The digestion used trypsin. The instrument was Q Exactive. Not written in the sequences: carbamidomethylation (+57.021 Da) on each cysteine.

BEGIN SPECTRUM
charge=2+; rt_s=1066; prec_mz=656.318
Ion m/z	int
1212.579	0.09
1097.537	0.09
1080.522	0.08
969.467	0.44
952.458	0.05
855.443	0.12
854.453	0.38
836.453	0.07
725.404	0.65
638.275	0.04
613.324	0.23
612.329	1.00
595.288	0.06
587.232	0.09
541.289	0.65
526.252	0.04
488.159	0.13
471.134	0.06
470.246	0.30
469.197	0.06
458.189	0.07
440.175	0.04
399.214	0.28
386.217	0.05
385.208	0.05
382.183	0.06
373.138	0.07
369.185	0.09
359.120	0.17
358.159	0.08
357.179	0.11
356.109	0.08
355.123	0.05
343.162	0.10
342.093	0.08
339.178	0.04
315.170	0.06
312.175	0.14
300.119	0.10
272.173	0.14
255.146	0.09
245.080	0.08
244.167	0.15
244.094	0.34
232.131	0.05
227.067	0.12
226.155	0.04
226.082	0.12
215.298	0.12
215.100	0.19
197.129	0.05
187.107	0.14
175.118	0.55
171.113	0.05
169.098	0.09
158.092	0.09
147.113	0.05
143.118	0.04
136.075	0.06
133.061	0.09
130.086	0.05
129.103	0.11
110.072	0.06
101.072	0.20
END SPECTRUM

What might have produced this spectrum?
VDQDELAAASHR
Confidence: 0.99

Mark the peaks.
101.07 [Imm-Q], 110.07 [Imm-H], 158.09 [y1-17], 175.12 [y1], 187.11 [a2], 215.10 [b2], 244.09 [internal-DQ], 312.18 [y2], 315.17 [a3], 343.16 [b3], 355.12 [internal-QDE-18], 358.16 [internal-DEL], 359.12 [internal-DQD], 373.14 [internal-QDE], 382.18 [y3-17], 385.21 [internal-ELAA], 399.21 [y3], 440.18 [b4-18], 458.19 [b4], 470.25 [y4], 488.16 [internal-DQDE], 541.29 [y5], 587.23 [b5], 595.29 [y6-17], 612.33 [y6], 725.40 [y7], 836.45 [y8-18], 854.45 [y8], 952.46 [y9-17], 969.47 [y9], 1080.52 [y10-17], 1097.54 [y10], 1212.58 [y11]

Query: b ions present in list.
b2, b3, b4 and b5.

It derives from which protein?
3-ketoacyl-CoA thiolase (fadI, A0A045GLW2), residues 199 to 210; it is shared, with other genes numbering 1.